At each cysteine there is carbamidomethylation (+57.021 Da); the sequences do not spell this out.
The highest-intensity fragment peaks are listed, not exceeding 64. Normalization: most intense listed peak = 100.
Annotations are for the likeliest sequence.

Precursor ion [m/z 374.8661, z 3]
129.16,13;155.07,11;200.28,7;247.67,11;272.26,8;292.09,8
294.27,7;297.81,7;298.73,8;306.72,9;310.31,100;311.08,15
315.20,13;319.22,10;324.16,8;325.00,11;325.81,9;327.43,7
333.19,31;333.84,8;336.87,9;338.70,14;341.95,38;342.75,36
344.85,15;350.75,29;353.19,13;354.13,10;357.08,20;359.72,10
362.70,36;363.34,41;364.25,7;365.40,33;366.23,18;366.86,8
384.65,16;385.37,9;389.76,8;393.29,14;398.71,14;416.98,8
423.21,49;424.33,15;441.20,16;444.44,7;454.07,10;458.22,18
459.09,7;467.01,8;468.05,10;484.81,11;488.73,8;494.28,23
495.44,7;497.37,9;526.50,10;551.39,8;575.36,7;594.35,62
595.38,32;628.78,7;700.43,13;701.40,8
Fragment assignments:
310.31	y2 +YK
423.21	y3 +L
494.28	y4 +A
247.67	y4++
333.19	y6++ +GN
526.50	y9++ +KEE
200.28	b2 +AK
458.22	b4 +EE
315.20	b6++ +GN
350.75	b7++ +A
488.73	b9++ +LY
292.09	y2-H2O
441.20	b4-NH3
424.33	y3 M+1
459.09	b4 M+1
495.44	y4 M+1
Leading candidate: AKEEGNALYK
Confidence: 0.99
Modifications: none
Molecular formula: C49H79N13O17
Monoisotopic mass: 1121.5717 Da
Intensity explained: 34%
Protein: Stress-induced protein sti1, putative (Tb05.26K5.210, Q57ZX0)
Location: 230-239
Protein's organism: Trypanosoma brucei
Measured neutral mass: 1121.576 Da

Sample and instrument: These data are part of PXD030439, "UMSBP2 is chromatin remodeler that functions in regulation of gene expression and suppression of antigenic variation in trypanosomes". Sample from Trypanosoma brucei. Cleaved with trypsin. Instrument: LTQ Orbitrap (fragmentation by CID). Fragments were measured at unit resolution, so match them within 0.5 m/z.